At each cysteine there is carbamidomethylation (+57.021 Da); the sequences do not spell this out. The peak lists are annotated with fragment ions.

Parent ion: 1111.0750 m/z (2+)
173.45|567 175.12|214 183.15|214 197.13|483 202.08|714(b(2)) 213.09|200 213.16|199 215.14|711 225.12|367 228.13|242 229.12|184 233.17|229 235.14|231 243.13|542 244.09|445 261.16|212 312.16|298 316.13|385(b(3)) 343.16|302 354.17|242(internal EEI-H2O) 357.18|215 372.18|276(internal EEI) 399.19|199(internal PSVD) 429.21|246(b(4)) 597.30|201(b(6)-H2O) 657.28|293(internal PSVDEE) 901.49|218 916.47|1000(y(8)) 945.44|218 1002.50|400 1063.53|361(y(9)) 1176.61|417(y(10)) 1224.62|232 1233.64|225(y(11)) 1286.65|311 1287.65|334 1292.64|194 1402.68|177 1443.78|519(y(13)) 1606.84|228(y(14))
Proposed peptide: NSNISVYPIGLFPSVDEEIK (confidence 90%)
Mods: none
Monoisotopic mass: 2220.1314 Da
Mass error: +1.8 ppm
Bonds covered: 9 of 19
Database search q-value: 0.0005
Protein: Septum site-determining protein MinC (HMPREF0397_0240, D5RAK5)
Position in protein: 23-42
Taxon: Fusobacterium nucleatum
Neutral mass: 2220.135 Da

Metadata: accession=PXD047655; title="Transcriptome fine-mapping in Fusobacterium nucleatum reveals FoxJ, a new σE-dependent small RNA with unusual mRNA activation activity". The biological source of the sample is Fusobacterium nucleatum subsp. nucleatum ATCC 23726. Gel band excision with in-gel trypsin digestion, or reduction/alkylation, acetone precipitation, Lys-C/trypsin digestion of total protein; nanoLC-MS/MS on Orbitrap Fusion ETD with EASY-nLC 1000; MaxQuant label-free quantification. The sample was digested using trypsin. Fragmentation by HCD; spectra measured on Orbitrap Fusion.